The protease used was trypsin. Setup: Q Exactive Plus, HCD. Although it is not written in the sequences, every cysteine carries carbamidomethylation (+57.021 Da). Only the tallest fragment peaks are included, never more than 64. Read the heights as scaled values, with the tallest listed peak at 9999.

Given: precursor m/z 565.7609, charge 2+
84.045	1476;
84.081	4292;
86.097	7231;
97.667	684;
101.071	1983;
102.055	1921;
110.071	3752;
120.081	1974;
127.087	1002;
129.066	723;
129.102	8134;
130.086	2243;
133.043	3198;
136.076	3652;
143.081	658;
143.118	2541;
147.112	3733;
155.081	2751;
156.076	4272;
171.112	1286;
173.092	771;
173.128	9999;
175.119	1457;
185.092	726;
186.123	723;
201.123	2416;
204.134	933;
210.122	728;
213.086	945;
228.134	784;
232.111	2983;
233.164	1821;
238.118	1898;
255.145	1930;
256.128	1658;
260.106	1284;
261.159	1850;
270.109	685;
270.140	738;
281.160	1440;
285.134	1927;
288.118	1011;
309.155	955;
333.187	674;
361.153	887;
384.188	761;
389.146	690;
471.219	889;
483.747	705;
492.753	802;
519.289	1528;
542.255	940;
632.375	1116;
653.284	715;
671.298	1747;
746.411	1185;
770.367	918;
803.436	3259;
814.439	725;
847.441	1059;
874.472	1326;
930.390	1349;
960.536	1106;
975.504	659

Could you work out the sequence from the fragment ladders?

Precursor: m/z 565.7609; charge: 2+; neutral mass: 1129.507 Da.

y series, C-terminal end first, starting from the mass of water plus a proton (19.018):
y1 156.076: +137.058 = H
y2 255.145: +99.069 = V
y3 384.188: +129.043 = E
y4 471.219: +87.031 = S
y5 542.255: +71.036 = A
y6 671.298: +129.043 = E
y7 770.367: +99.069 = V
y8 930.390: +160.023 = C(+57.02)
From the last y ion up to MH+: 200.12 = a gap (could be L/I + S, or T + V, in either order)

In the b series, reading runs from the N-terminus and begins at a proton (1.007):
b2 201.123: +200.116 = a gap (could be L/I + S, or T + V, in either order)
b3 361.153: +160.030 = C(+57.02)

Sequence with mass gaps: <200.116>CVEASEVH.

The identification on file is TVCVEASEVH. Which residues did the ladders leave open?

Gap 200.116 -> TV (200.116)
Its calculated mass is 1129.507 Da, and the precursor gives 1129.507.

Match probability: 0.99
Peak assignments: 156.076 (y1) | 255.145 (y2) | 384.188 (y3) | 471.219 (y4) | 542.255 (y5) | 671.298 (y6) | 770.367 (y7) | 930.390 (y8) | 201.123 (b2) | 361.153 (b3) | 653.284 (y6-H2O) | 173.128 (a2) | 270.109 (int(EAS-H2O)) | 288.118 (int(EAS)) | 389.146 (int(CVE)) | 84.045 (imm E-H2O) | 102.055 (imm E) | 110.071 (imm H) | 133.043 (imm C(cam))